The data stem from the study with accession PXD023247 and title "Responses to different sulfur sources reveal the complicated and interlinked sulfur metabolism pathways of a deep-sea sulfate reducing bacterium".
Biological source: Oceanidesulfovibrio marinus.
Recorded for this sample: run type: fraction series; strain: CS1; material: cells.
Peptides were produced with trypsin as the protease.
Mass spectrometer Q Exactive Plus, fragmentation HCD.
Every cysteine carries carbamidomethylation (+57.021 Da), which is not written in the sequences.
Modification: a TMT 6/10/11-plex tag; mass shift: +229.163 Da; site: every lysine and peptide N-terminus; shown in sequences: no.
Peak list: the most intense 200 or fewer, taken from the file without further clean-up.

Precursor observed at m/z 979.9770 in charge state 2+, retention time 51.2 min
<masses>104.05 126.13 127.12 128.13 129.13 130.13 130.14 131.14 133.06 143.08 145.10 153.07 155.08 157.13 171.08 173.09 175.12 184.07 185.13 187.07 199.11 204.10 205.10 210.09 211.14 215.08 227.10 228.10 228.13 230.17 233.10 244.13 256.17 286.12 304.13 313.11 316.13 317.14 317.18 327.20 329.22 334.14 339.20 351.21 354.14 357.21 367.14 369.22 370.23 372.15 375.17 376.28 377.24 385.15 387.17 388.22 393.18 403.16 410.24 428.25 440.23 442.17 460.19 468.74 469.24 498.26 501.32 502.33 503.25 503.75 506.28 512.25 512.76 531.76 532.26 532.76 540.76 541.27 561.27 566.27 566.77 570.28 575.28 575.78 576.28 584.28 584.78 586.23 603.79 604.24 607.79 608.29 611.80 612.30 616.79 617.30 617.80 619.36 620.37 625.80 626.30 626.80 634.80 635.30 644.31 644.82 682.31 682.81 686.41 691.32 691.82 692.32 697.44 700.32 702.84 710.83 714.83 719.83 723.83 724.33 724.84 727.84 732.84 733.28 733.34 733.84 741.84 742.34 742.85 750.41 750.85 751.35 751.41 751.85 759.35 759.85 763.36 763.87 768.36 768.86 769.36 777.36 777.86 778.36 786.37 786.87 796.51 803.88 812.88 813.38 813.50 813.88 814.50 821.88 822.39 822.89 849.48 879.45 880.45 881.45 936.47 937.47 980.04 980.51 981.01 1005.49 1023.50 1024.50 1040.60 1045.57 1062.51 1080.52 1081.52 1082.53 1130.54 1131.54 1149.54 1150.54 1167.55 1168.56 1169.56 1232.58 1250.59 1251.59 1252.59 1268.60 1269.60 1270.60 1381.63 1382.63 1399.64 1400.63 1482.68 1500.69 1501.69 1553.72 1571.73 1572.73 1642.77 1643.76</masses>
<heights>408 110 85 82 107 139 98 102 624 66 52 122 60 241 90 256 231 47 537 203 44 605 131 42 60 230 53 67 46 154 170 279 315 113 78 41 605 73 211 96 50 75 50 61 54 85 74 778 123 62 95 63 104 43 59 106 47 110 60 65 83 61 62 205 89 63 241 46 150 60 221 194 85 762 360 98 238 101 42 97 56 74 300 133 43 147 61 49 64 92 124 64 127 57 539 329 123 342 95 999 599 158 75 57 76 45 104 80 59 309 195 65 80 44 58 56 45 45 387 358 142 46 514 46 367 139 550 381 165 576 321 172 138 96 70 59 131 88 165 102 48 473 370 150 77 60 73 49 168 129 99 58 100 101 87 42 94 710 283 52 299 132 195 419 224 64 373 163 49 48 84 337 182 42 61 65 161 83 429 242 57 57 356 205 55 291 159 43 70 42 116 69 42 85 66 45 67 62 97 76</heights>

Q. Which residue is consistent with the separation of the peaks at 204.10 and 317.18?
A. The difference is 113.08, which corresponds to leucine or isoleucine (L/I), residue mass 113.08.

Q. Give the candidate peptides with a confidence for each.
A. FELMEGSGSTMTAALAN
Est. probability: 0.99

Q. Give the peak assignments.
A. 133.06 [y1+], 204.10 [y2+], 317.18 [y3+], 388.22 [y4+], 377.24 [b1+], 506.28 [b2+], 619.36 [b3+], 750.41 [b4+], 879.45 [b5+], 936.47 [b6+], 1023.50 [b7+], 1080.52 [b8+], 1167.55 [b9+], 1268.60 [b10+], 1399.64 [b11+], 1500.69 [b12+], 1571.73 [b13+], 1642.77 [b14+], 187.07 [y2-NH3+], 1005.49 [b7-H2O+], 1062.51 [b8-H2O+], 1149.54 [b9-H2O+], 1250.59 [b10-H2O+], 1381.63 [b11-H2O+], 1482.68 [b12-H2O+], 1553.72 [b13-H2O+], 244.13 [int TAA], 256.17 [int AAL], 286.12 [int MTA-H2O], 304.13 [int MTA], 316.13 [int TMT-H2O], 327.20 [int AALA], 334.14 [int TMT], 357.21 [int TAAL], 375.17 [int MTAA], 104.05 [imm. M], 230.17 [intact tag], 126.13 [tag reporter], 127.12 [tag reporter], 128.13 [tag reporter], 129.13 [tag reporter], 130.13 [tag reporter], 130.14 [tag reporter], 131.14 [tag reporter], 205.10 [y2+ 13C], 317.14 [int TMT-H2O 13C], 620.37 [b3+ 13C], 751.41 [b4+ 13C], 880.45 [b5+ 13C], 881.45 [b5+ 13C2], 937.47 [b6+ 13C], 1024.50 [b7+ 13C], 1081.52 [b8+ 13C], 1082.53 [b8+ 13C2], 1150.54 [b9-H2O+ 13C], 1168.56 [b9+ 13C], 1169.56 [b9+ 13C2], 1251.59 [b10-H2O+ 13C], 1252.59 [b10-H2O+ 13C2], 1269.60 [b10+ 13C], 1270.60 [b10+ 13C2], 1382.63 [b11-H2O+ 13C], 1400.63 [b11+ 13C], 1501.69 [b12+ 13C], 1572.73 [b13+ 13C], 1643.76 [b14+ 13C]

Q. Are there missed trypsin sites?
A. It has none.